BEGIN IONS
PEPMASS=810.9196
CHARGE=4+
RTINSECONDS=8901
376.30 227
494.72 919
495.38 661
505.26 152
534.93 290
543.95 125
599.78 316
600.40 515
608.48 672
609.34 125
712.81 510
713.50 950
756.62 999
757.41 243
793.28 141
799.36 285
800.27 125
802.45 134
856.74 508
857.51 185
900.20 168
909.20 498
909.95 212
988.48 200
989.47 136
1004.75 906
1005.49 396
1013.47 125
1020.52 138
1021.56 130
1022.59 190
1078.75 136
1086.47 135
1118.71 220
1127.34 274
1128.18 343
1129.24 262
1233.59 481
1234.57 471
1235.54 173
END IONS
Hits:
1. (tmt)-EPEEGTLTFPAQSLSPEPLPQEEEK(tmt) (prob. 90%)
Mods: a TMT 6/10/11-plex tag on the N-terminus and a TMT 6/10/11-plex tag on K25; Calculated monoisotopic mass: 3239.6491 Da; Precursor error: +0.1 ppm; Explained intensity: 51%; Bonds covered: 8 of 24; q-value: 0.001; Precursor neutral mass: 3239.649 Da; Order not shown by the fragments: E1-T8, P10-Q12, S13-S15, P16-E17, P18-L19, P20-E23
Fragment matches: 376.30 (y1) | 494.72 (y6 2+) | 505.26 (y2) | 543.95 (b8 2+) | 599.78 (y8 2+) | 712.81 (y10 2+) | 756.62 (y11 2+ or b12-H2O 2+) | 856.74 (y13 2+) | 900.20 (b15-H2O 2+) | 909.20 (b15 2+) | 988.48 (y6) | 989.47 (y6 isotope) | 1004.75 (y16 2+) | 1086.47 (b8) | 1127.34 (b19 2+) | 1233.59 (b9) | 1234.57 (b9 isotope)

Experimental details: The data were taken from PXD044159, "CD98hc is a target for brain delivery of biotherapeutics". Sample species: Homo sapiens. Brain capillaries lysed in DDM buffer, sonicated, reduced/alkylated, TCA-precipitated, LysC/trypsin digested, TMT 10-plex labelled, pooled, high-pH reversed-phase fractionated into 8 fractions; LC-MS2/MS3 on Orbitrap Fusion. The peptides result from digestion with trypsin. The fragmentation method was CID, and the measurements were made on Orbitrap Fusion. MS2 resolution: low (0.5 m/z tolerance).